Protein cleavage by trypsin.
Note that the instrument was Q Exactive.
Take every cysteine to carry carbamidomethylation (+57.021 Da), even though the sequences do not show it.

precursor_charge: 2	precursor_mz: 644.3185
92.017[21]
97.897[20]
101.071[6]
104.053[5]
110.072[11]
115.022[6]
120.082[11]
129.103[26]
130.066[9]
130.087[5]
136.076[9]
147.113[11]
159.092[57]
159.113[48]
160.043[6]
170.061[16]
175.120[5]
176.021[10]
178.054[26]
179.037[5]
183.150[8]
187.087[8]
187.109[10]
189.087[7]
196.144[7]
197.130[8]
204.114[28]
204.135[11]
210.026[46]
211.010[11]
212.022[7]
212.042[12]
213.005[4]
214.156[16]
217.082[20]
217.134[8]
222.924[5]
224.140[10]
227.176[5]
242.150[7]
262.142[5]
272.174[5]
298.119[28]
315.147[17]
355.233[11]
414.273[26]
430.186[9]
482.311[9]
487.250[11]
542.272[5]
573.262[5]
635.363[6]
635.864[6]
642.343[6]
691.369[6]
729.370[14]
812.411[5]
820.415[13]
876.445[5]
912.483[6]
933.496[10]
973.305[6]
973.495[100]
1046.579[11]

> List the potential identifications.
WQPFSCPLPR (high)

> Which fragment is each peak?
[(101.071, "imm Q"), (120.082, "imm F"), (159.092, "imm W"), (175.120, "y(1)"), (272.174, "y(2)"), (298.119, "b(2)-NH3"), (315.147, "b(2)"), (482.311, "y(4)"), (487.250, "y(8)^2"), (542.272, "y(9)-H2O^2"), (642.343, "y(5)"), (729.370, "y(6)"), (876.445, "y(7)"), (973.495, "y(8)")]

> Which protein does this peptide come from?
Protein trichome birefringence-like 40 (TBL40, Q67XC4), residues 90 to 99; the same sequence is also encoded elsewhere (other genes: 2).

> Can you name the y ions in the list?
y1, y2, y4, y5, y6, y7 and y8.

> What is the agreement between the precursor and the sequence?
From the calculated m/z, 644.3188, an error of -0.4 ppm follows.

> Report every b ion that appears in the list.
b2.